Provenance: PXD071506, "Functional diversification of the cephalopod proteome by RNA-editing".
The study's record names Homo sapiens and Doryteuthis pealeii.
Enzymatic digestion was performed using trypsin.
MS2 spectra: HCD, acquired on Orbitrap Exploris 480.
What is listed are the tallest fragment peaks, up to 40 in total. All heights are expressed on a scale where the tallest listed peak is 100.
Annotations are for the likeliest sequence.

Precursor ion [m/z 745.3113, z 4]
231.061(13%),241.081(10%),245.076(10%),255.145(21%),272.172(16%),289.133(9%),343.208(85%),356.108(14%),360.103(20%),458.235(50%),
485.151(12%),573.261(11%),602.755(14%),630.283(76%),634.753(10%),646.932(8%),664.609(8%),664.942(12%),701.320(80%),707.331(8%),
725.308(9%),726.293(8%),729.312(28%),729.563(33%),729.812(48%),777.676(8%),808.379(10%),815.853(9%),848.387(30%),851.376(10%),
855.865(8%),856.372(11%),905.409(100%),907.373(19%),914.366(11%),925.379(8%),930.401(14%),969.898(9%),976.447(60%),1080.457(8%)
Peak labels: 272.172 y2, 343.208 y3, 458.235 y4, 573.261 y5, 630.283 y6, 701.320 y7, 848.387 y8, 905.409 y9, 976.447 y10, 255.145 y2-NH3, 729.312 p-CH4SO++++, 231.061 DD internal, 245.076 DE internal, 289.133 C[Carbamidomethyl]K internal, 360.103 DDE internal, 729.563 p-CH4SO++++ M+1, 729.812 p-CH4SO++++ M+2
Sequences that fit:
#1 MDDEVAALVIDNGS[Phospho]GM[Oxidation]C[Carbamidomethyl]KAGFAGDDAPR | likely
#2 M[Oxidation]DDEVAALVIDNGS[Phospho]GMC[Carbamidomethyl]KAGFAGDDAPR | unlikely
The doubt is over which residue is modified.
Protein: Beta actin (A4D0I0)
Location: 1-28
Precursor neutral mass: 2977.216 Da